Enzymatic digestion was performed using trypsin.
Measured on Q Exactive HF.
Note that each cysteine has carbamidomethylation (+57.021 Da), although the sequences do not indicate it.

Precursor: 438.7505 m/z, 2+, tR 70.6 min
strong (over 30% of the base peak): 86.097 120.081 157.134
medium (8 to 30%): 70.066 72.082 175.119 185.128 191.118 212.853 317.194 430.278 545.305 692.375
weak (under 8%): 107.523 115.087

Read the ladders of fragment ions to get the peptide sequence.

Precursor: m/z 438.7505; charge: 2+; neutral mass: 875.486 Da.

y ladder as read from the C-terminus, with water plus a proton (19.018) as the base:
y1 175.119: +156.101 = R
y3 317.194: +142.075 = tentatively A + A
y4 430.278: +113.084 = L/I
y5 545.305: +115.027 = D
y6 692.375: +147.070 = F
Subtracting the last y ion from MH+: 184.12 = a gap consistent with A + L/I

These singly charged ions give only part of the sequence: {184.12}FDL{142.075}R. Each L may be isoleucine.

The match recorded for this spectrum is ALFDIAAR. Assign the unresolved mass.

AL weighs 184.121, for the gap of 184.12.
AA weighs 142.074, for the gap of 142.075.
The whole peptide comes to 875.487 Da, against 875.486 measured.

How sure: 0.99
Ions assigned:
  86.10 imm. L/I
  120.08 imm. F
  157.13 a2
  175.12 y1
  185.13 b2
  317.19 y3
  430.28 y4
  545.31 y5
  692.38 y6